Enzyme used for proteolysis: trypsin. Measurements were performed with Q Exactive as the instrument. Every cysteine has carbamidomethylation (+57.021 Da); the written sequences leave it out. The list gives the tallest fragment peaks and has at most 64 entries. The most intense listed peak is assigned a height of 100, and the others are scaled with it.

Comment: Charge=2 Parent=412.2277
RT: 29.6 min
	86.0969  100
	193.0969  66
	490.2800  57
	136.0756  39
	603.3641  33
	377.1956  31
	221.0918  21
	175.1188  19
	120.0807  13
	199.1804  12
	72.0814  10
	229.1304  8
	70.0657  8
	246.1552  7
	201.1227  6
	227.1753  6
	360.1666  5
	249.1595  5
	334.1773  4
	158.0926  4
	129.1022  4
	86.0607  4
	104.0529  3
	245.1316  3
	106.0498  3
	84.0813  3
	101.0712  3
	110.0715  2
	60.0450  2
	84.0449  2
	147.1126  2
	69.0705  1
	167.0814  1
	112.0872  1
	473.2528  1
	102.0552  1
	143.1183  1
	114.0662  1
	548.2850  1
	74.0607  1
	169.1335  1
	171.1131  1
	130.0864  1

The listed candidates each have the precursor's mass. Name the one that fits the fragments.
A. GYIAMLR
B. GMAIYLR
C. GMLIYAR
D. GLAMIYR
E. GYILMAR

Best fit: E
Looking at matched b and y ions, we get 5 for A, 1 for B, 2 for C, 2 for D and 7 for E.

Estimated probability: 0.99
Assigned peaks: 86.0969 = immonium L/I; 193.0969 = a2; 490.2800 = y4; 136.0756 = immonium Y; 603.3641 = y5; 377.1956 = y3; 221.0918 = b2; 175.1188 = y1; 199.1804 = IL-CO internal; 229.1304 = y2-NH3; 246.1552 = y2; 227.1753 = IL internal; 360.1666 = y3-NH3; 334.1773 = b3; 158.0926 = y1-NH3; 104.0529 = immonium M; 245.1316 = LM internal; 112.0872 = immonium R-NH3; 473.2528 = y4-NH3